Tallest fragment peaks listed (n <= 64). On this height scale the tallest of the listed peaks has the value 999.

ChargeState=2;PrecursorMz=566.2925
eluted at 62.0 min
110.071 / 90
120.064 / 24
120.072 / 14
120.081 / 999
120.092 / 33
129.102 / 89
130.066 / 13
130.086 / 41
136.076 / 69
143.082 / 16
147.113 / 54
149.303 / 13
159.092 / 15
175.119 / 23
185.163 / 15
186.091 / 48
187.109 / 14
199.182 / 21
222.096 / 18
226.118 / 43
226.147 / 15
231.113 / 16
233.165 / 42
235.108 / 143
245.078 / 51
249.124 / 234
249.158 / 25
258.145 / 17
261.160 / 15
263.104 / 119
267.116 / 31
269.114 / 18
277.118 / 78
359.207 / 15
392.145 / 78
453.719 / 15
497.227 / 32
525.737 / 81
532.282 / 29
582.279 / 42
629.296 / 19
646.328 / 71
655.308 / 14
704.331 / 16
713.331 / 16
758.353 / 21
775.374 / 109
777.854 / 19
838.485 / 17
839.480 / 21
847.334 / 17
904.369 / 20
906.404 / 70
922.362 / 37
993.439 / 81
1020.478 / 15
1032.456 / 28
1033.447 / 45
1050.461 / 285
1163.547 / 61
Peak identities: 175.119: y_1 +R, 532.282: y_5, 646.328: y_6 +N, 775.374: y_7 +E, 258.145: b_2 +KE, 629.296: y_6-NH3, 758.353: y_7-NH3, 582.279: b_5-H2O
What it could be:
#1 KEVENSQAAR (0.90)
Mods: none
Monoisotopic mass: 1130.5680 Da
Mass error: +2.2 ppm
Explained intensity: 9%
Backbone bonds with an ion: 5 of 9
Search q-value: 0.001
Order not fixed by the main ion series: K1-E2, S6-A9

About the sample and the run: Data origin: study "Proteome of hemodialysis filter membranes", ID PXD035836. Organism of origin: Homo sapiens. The sample: material: hemodialysis membrane eluate; clinical group: end stage renal disease; treatment: hemodialysis; extract: chaotropic buffer elution; time: day 5; method: Orbitrap Exploris 480 with FAIMS. The enzyme used for digestion was trypsin. Frag. method: HCD.